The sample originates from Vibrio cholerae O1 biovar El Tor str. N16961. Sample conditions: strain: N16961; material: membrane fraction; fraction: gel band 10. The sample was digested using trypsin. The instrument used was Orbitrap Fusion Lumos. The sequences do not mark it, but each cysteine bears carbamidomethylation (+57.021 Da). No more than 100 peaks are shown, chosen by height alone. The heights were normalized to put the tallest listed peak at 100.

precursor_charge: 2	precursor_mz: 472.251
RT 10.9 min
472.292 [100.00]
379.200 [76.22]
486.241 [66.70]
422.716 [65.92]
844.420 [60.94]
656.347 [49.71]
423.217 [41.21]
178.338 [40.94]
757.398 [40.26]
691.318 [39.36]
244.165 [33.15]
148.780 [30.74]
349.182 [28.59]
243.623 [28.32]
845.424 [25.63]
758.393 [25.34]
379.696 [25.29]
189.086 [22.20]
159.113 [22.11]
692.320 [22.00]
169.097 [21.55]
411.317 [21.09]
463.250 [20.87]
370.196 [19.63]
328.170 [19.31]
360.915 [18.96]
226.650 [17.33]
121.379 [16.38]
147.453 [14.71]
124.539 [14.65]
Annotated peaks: 349.18 -> y3 +SSR; 486.24 -> y4 +H; 243.62 -> y4^2+; 656.35 -> y6 +GL; 757.40 -> y7 +T; 379.20 -> y7^2+; 844.42 -> y8 +S; 422.72 -> y8^2+; 370.20 -> y7-H2O^2+; 169.10 -> b2-H2O; 159.11 -> a2; 463.25 -> precursor-H2O^2+; 189.09 -> internal-ST; 423.22 -> y8^2+ isotope; 845.42 -> y8 isotope
Candidates:
1. VSTGLHSSR [0.99]
Elemental formula: C38H66N14O14
Explained intensity: 57%
Bonds covered: 5 of 8
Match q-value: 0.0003
Protein: Type I restriction modification DNA specificity domain-containing protein (VC_1768, Q9KR75)
Protein positions: 383-391
Species: Vibrio cholerae
Stretches of unproven order: G4-L5, S7-R9